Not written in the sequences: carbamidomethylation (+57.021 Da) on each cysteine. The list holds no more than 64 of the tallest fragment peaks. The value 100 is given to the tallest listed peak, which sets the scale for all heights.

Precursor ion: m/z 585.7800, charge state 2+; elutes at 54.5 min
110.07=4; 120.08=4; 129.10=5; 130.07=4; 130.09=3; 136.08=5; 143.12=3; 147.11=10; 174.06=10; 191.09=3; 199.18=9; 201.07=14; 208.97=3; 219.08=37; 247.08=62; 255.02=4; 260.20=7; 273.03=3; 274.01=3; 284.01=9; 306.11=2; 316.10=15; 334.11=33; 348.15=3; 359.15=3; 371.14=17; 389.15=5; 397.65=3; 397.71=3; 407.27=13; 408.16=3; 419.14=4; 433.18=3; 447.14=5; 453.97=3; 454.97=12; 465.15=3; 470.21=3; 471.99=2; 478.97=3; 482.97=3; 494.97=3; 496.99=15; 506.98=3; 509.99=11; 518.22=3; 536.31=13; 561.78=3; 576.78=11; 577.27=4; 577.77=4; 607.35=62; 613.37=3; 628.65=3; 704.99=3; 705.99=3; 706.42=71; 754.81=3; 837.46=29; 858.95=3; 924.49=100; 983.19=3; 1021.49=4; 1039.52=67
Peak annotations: y1 +K (147.11) | y2 +L (260.20) | y3 +F (407.27) | y4 +E (536.31) | y5 +A (607.35) | y6 +V (706.42) | y7 +M (837.46) | y8 +S (924.49) | y9 +D (1039.52) | b2 +MD (247.08) | b3 +S (334.11) | b4 +M (465.15) | y1-H2O (129.10) | y1-NH3 (130.09) | b3-H2O (316.10) | b4-H2O (447.14) | a2 (219.08) | a3 (306.11) | precursor-H2O^2 (576.78) | precursor-NH3^2 (577.27) | internal-AEF (348.15) | internal-DSMV (433.18) | Imm-F (120.08) | precursor-NH3^2 13C (577.77)
Match: MDSMVAEFLK (confident)
Elemental formula: C51H83N11O16S2 | Mass error: -0.5 ppm | Intensity explained: 74% | Bonds covered: 9 of 9 | Protein: Adenylyl cyclase-associated protein 2 (CAP2, P40123) | Organism: Homo sapiens | Measured neutral mass: 1169.545 Da | Residues whose order the peaks leave open: none

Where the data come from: The sample was prepared from Homo sapiens. These are HCD spectra.